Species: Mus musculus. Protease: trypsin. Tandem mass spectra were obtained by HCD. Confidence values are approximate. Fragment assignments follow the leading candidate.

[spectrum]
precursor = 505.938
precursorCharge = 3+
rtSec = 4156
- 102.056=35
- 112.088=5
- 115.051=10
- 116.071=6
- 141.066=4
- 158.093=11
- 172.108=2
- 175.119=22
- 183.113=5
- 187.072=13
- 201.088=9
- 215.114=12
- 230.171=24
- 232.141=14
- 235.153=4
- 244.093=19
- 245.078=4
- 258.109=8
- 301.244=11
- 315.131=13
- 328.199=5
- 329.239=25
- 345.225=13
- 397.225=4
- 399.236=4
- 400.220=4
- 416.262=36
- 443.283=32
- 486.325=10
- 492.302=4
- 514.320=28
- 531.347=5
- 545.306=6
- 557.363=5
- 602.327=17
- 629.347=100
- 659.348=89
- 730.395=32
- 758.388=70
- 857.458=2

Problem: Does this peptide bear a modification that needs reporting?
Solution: Yes, list a TMT 6/10/11-plex tag on the N-terminus.

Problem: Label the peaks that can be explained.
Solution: 102.056 imm. E, 112.088 imm. R-NH3, 115.051 internal GG, 158.093 y1-NH3, 175.119 y1, 187.072 internal AD, 201.088 internal EA, 215.114 y2-NH3, 230.171 intact tag, 232.141 y2, 244.093 internal GGE, 245.078 internal DE, 258.109 internal GEA, 301.244 a1, 315.131 internal GGEA, 328.199 y3-NH3, 329.239 b1, 345.225 y3, 399.236 y4-NH3, 416.262 y4, 443.283 b2, 486.325 a3, 514.320 b3, 545.306 y5, 602.327 y6, 629.347 b4, 659.348 y7, 730.395 a5, 758.388 b5, 857.458 b6

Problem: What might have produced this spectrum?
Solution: [TMT6plex]-VNADEVGGEALGR (confidence 0.99)

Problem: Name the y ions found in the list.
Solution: y1, y2, y3, y4, y5, y6 and y7.

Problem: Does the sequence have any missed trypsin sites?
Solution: Count: 0.